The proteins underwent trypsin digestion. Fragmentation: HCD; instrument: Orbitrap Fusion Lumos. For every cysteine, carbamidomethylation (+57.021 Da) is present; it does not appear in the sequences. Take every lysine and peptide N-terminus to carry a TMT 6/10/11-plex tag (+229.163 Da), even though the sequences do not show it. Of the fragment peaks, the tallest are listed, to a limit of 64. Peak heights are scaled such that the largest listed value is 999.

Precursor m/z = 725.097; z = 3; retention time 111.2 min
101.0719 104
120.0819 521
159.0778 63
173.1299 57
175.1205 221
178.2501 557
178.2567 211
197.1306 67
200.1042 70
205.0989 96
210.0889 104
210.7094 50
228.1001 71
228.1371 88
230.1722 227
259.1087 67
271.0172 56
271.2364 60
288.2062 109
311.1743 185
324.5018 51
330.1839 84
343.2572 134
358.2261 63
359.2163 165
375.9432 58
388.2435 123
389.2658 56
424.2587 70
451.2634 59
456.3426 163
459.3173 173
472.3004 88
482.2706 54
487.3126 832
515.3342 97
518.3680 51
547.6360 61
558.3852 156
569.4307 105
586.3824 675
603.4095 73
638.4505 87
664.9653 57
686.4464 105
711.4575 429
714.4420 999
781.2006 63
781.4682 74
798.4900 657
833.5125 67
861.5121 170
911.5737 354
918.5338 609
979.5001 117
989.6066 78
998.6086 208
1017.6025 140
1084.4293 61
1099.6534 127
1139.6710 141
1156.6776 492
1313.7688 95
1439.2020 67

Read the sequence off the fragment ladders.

Converting the precursor at m/z 725.097 (3+) to neutral mass gives 2172.269 Da.

From the C-terminus, the y series, with water plus one proton (19.018) as its origin:
y1 175.1205: +156.1027 = R
y2 288.2062: +113.0857 = L/I
y4 515.3342: +227.1280 = a gap that fits A + R, or L/I + N, or Q + V (order open)
y6 711.4575: +196.1233 = a gap that fits P + V (order open)
y7 798.4900: +87.0325 = S
y8 911.5737: +113.0837 = L/I
y9 998.6086: +87.0349 = S
y10 1099.6534: +101.0448 = T
y11 1156.6776: +57.0242 = G
Subtracting the last y ion from MH+: 1016.60 = a gap of unknown composition

b ladder, starting at 1.007 for a proton, read from the N-terminus:
b2 388.2435: +387.2362 = a gap that fits A + S, or G + T, after taking off the terminal +229.16 (order open)
b3 487.3126: +99.0691 = V
b4 586.3824: +99.0698 = V
b5 714.4420: +128.0596 = Q
b6 861.5121: +147.0701 = F
b7 918.5338: +57.0217 = G
b8 1017.6025: +99.0687 = V

That gives <387.2362>VVQFGVGTSLS<196.1233><227.1280>LR; these steps do not settle the rest. Read L as L or I.

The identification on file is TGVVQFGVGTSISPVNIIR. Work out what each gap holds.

(tmt)-TG weighs 387.232, for the gap of 387.2362.
PV weighs 196.121, for the gap of 196.1233.
NI weighs 227.127, for the gap of 227.1280.
The whole peptide comes to 2172.247 Da, against 2172.269 measured.

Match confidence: 99%
Fragment ions: {"101.0719": "immonium Q", "120.0819": "immonium F", "159.0778": "internal GT", "175.1205": "y1", "197.1306": "internal PV", "205.0989": "internal FG", "228.1371": "internal VQ", "230.1722": "intact tag", "288.2062": "y2", "311.1743": "internal PVN", "388.2435": "b2", "424.2587": "internal PVNI", "459.3173": "a3", "487.3126": "b3", "515.3342": "y4", "558.3852": "a4", "586.3824": "b4", "686.4464": "a5", "711.4575": "y6", "714.4420": "b5", "781.4682": "y7-NH3", "798.4900": "y7", "833.5125": "a6", "861.5121": "b6", "911.5737": "y8", "918.5338": "b7", "989.6066": "a8", "998.6086": "y9", "1017.6025": "b8", "1099.6534": "y10", "1156.6776": "y11"}